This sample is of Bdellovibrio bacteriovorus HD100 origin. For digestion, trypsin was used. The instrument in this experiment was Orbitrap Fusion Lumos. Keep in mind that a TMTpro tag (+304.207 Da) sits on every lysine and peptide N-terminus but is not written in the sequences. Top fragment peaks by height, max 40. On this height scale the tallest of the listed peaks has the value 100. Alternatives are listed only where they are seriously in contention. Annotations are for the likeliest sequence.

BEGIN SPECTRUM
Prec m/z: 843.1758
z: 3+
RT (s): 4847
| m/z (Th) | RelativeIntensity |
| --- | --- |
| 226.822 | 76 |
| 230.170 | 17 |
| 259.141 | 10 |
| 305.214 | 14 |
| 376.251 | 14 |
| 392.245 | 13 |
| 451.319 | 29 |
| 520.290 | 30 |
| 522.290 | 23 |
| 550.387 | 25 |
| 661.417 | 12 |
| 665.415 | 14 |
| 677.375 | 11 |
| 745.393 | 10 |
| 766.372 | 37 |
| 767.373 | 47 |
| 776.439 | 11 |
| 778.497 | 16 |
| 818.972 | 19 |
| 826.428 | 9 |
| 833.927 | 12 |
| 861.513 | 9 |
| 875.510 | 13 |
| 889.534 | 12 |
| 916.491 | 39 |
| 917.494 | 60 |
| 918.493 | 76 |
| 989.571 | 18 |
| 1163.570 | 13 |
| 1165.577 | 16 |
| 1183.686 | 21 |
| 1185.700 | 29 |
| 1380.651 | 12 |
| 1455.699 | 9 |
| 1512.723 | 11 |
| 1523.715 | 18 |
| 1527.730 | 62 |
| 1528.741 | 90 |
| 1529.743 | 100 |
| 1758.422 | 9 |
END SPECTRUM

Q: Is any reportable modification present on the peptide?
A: Negative.

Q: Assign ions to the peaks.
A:
mz,ion
451.319,y1 +K
550.387,y2 +V
665.415,y3 +D
778.497,y4 +I
376.251,b1 +A
677.375,b4 +VSD
776.439,b5 +V
889.534,b6 +L
661.417,b7++ +K
818.972,b10++ +EGE
875.510,b11++ +I
989.571,b13++ +ID
305.214,tag ion

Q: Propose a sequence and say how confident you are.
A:
  AVSDVLKEGEIIDVK 99%

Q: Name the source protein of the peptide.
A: Polyribonucleotide nucleotidyltransferase (pnp, Q6MMS2), residues 664 to 678.

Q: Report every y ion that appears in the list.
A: y1, y2, y3 and y4.

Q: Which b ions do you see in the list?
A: b1, b4, b5, b6, b7, b10, b11 and b13.